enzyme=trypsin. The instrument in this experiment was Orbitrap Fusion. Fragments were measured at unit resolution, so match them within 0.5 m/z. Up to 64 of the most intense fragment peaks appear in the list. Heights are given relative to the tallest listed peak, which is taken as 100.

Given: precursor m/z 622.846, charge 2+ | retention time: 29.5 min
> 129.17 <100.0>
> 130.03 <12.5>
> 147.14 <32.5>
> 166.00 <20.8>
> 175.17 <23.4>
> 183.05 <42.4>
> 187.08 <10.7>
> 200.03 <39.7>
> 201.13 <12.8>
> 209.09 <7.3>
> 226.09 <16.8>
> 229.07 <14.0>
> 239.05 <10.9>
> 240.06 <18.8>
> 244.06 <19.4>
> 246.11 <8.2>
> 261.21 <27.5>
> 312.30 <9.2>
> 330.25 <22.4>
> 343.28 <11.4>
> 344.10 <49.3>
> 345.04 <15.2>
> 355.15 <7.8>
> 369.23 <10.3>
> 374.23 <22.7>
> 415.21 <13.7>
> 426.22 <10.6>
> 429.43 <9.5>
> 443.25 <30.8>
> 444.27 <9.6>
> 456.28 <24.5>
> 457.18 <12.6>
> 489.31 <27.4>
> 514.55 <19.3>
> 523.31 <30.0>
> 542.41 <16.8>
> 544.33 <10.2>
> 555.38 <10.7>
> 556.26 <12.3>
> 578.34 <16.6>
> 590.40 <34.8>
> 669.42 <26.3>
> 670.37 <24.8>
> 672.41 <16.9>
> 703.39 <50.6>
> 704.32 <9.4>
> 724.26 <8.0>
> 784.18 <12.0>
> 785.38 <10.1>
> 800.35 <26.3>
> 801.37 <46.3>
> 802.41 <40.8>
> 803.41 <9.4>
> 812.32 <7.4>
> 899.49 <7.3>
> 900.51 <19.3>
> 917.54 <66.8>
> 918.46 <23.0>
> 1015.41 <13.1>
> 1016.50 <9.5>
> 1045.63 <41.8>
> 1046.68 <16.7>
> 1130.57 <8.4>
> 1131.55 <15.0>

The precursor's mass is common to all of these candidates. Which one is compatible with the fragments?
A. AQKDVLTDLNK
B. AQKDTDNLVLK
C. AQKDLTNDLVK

It's A: AQKDVLTDLNK.

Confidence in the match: 0.99
Ion assignments: 129.17 y1-H2O+, 917.54 y8+, 703.39 y6+, 183.05 b2-NH3+, 1045.63 y9+, 200.03 b2+, 590.40 y5+, 147.14 y1+, 443.25 b4+, 523.31 y9++, 261.21 y2+, 489.31 y4+, 918.46 y8+ M+1, 374.23 y3+, 900.51 y8-NH3+, 542.41 b5+, 1046.68 y9+ M+1, 415.21 a4+, 426.22 b4-NH3+, 444.27 b4+ M+1, 704.32 y6+ M+1, 899.49 y8-H2O+